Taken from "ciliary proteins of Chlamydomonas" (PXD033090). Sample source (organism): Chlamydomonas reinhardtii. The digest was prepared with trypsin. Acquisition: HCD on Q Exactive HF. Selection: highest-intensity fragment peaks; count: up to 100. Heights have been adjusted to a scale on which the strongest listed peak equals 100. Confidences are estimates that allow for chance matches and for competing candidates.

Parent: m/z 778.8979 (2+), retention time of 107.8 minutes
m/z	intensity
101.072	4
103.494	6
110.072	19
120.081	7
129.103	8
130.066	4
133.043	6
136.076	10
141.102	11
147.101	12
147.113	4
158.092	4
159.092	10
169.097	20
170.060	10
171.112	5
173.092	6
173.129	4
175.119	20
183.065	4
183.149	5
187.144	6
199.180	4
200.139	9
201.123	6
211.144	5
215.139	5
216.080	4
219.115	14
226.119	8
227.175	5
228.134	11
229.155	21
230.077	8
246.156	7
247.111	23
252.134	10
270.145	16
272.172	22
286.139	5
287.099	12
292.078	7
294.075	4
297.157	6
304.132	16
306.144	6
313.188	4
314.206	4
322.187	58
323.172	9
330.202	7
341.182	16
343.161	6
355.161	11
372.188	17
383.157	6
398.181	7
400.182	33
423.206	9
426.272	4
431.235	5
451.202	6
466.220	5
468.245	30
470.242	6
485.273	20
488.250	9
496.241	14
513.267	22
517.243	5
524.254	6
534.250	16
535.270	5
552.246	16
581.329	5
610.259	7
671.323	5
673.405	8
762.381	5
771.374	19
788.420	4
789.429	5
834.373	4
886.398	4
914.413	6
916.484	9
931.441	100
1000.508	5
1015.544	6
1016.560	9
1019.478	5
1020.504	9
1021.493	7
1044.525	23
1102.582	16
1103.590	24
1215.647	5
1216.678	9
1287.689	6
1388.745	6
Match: IGDNIIPYHPDFR
Match probability: 99%
Modified residues: none; Chemical formula: C72H105N19O20; Calculated mass: 1555.7783 Da; Error: +1.9 ppm; Explained intensity: 38%; Cleavages seen: 8 of 12; Protein match: Uncharacterized protein (CHLRE_09g392282v5, A0A2K3DE97); Residues: 3196-3208; Taxon: Chlamydomonas reinhardtii; Precursor neutral mass: 1555.781 Da; Residues whose order the peaks leave open: I1-G2, P7-Y8, H9-D11
Fragment matches:
110.07	H immonium
120.08	F immonium
136.08	Y immonium
158.09	y1-NH3
171.11	b2
175.12	y1
286.14	b3
287.10	int GDN
322.19	y2
343.16	int DNI
372.19	a4
383.16	b4-NH3
398.18	int PYH
400.18	b4
466.22	y7^2
485.27	a5
496.24	b5-NH3
513.27	b5
517.24	y4-NH3
610.26	int PYHPD
671.32	y5
914.41	y7-NH3
931.44	y7
1044.53	y8